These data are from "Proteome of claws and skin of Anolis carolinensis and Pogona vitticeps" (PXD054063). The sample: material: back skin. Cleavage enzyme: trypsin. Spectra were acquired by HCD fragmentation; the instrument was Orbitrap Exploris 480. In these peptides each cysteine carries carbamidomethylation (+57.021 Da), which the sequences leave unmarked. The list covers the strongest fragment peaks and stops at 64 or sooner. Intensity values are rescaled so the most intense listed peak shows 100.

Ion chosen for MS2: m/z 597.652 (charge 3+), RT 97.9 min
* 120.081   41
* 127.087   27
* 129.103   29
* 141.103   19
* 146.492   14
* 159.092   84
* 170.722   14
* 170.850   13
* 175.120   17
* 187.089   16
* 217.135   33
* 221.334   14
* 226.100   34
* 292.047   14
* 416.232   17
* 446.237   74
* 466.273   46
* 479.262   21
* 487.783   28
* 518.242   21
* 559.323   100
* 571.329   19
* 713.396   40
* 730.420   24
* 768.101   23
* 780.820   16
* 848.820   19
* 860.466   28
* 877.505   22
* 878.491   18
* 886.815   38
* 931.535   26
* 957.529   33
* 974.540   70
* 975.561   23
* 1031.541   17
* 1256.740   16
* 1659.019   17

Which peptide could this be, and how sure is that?
AANNFLWPFK[Carbamyl]LSSPR (high, 90%)

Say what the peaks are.
m/z 559.323: y5
m/z 159.092: Imm-W
m/z 446.237: y4
m/z 974.540: y8
m/z 120.081: Imm-F
m/z 713.396: y6-NH3
m/z 957.529: y8-NH3
m/z 860.466: y14(2+)
m/z 487.783: y8(2+)
m/z 730.420: y6
m/z 877.505: y7
m/z 479.262: y8-NH3(2+)
m/z 518.242: b5
m/z 175.120: y1
m/z 416.232: internal-PFK[Carbamyl]

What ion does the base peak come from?
Ion: y5. m/z: 559.323. Corresponds to the last 5 residues (LSSPR), charge 1+.

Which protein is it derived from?
Large ribosomal subunit protein uL30 (RPL7, G1KPV4, Anolis carolinensis), residues 217 to 231 (shared; other genes: 1).